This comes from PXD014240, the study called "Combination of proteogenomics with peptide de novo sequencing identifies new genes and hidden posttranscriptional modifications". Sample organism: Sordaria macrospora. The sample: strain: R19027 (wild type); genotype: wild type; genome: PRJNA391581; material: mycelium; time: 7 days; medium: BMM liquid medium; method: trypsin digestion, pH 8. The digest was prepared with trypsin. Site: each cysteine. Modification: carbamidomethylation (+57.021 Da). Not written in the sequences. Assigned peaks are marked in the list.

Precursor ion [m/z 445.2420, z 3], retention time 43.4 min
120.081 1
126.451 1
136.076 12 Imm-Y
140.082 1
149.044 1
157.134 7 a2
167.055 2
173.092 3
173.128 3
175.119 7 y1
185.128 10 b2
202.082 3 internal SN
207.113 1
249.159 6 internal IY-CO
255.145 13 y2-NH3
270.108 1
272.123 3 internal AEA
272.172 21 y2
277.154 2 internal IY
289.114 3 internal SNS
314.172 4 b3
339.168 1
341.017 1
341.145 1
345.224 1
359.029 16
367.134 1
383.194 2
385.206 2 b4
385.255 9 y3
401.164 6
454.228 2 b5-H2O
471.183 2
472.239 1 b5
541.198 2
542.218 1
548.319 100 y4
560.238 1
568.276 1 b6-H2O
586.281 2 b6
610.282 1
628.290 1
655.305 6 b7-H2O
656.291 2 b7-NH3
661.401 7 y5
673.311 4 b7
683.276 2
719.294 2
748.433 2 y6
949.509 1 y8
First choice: IAEASNSIYIPR 0.99
Modified residues: none | Formula: C59H96N16O19 | Matched intensity: 80% | Cleavages seen: 10 of 11 | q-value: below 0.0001 | Protein: V-type proton ATPase catalytic subunit A (SMACR_07533, A0A8S8ZUJ3) | Protein positions: 329-340 | Taxon: Sordaria macrospora | Measured neutral mass: 1332.704 Da